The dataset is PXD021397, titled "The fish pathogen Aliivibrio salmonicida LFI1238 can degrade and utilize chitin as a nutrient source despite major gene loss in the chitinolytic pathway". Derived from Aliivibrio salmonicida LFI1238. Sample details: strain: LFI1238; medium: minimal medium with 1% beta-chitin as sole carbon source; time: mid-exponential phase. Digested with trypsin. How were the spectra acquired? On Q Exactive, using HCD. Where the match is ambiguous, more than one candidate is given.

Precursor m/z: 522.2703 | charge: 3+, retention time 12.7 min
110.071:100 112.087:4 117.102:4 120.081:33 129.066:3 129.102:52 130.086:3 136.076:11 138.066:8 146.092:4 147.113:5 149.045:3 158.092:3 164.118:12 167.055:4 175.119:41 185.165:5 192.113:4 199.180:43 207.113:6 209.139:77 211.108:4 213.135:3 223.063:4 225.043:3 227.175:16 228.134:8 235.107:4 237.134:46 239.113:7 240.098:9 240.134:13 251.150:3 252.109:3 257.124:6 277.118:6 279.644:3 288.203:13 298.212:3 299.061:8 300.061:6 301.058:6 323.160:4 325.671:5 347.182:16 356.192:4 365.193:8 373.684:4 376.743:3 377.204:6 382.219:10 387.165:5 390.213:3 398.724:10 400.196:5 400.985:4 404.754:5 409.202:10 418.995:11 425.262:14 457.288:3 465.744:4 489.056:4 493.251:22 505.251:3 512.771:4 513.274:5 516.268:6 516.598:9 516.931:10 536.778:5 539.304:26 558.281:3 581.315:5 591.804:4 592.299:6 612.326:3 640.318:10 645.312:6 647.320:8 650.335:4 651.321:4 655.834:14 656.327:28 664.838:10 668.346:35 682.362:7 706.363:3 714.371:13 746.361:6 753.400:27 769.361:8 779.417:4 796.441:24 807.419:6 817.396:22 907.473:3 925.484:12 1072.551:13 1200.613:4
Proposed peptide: HVQQFEKENHLR
Certainty: almost certain
Lower-ranked matches: nothing close
Calculated monoisotopic mass: 1563.7906 Da; Precursor error: -1.0 ppm; Intensity explained: 61%; Protein match: Isocitrate dehydrogenase [NADP] (icd, B6EIM0); Location: 591-602
What each peak is:
* 110.071 = Imm-H
* 112.087 = Imm-R-17
* 120.081 = Imm-F
* 158.092 = y1-17
* 175.119 = y1
* 209.139 = a2
* 213.135 = y3^2
* 228.134 = internal VQ
* 237.134 = b2
* 251.150 = internal HL
* 252.109 = internal NH
* 257.124 = internal QQ
* 277.118 = internal FE
* 288.203 = y2
* 325.671 = y5-18^2
* 347.182 = b3-18
* 356.192 = internal VQQ
* 365.193 = b3
* 390.213 = y6-17^2
* 398.724 = y6^2
* 425.262 = y3
* 493.251 = b4
* 516.268 = parent-18^3
* 516.598 = parent-17^3
* 516.931 = parent-17^3+i
* 536.778 = y8^2
* 539.304 = y4
* 591.804 = y9-18^2
* 592.299 = y9-17^2
* 612.326 = a5
* 640.318 = b5
* 650.335 = y5-18
* 651.321 = y5-17
* 655.834 = y10-18^2
* 656.327 = y10-17^2
* 664.838 = y10^2
* 668.346 = y5
* 714.371 = y11^2
* 769.361 = b6
* 779.417 = y6-17
* 796.441 = y6
* 907.473 = y7-18
* 925.484 = y7
* 1072.551 = y8
* 1200.613 = y9